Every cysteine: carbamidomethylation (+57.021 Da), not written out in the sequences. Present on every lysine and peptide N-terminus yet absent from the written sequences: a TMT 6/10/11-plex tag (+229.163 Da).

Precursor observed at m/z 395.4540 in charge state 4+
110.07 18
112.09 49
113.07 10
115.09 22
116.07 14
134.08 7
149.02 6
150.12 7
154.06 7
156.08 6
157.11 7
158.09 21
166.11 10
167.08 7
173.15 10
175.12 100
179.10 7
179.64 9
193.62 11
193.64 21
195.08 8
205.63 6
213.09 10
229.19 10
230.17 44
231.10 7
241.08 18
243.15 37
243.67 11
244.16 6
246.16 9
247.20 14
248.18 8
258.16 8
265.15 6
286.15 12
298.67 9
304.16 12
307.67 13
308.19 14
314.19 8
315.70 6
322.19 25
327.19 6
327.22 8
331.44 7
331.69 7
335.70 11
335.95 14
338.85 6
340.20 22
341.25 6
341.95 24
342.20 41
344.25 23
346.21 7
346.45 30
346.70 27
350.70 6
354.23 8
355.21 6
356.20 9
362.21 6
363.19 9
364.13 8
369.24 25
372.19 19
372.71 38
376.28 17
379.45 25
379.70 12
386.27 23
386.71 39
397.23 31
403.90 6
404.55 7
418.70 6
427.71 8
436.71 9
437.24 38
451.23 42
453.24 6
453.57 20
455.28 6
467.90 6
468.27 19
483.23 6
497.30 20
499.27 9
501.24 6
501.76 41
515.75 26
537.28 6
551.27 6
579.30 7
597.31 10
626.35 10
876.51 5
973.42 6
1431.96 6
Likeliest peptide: RQEEEEAM[Oxidation]RR (confidence 0.90)
Mods: oxidation on M8; Precursor mass error: +5.4 ppm; Intensity explained: 32%; Backbone bonds with an ion: 8 of 9; Taxon: Homo sapiens; Stretches of unproven order: Q2-E3
Peak annotations:
ion	m/z
y1	175.12
y2(2+)	166.11
b1	386.27
b1(2+)	193.64
b3(2+)	322.19
b4(2+)	386.71
b5(2+)	451.23
b6(2+)	515.75
b7(2+)	551.27
y1-H2O	157.11
y1-NH3	158.09
y2-NH3	314.19
b2-NH3	497.30
b3-NH3	626.35
precursor-CH4SO(4+)	379.45
imm R-NH3	112.09
intact tag	230.17
precursor-CH4SO(4+) isotope	379.70

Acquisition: Sample species: Homo sapiens. The protease used was trypsin. Note that the instrument was Q Exactive.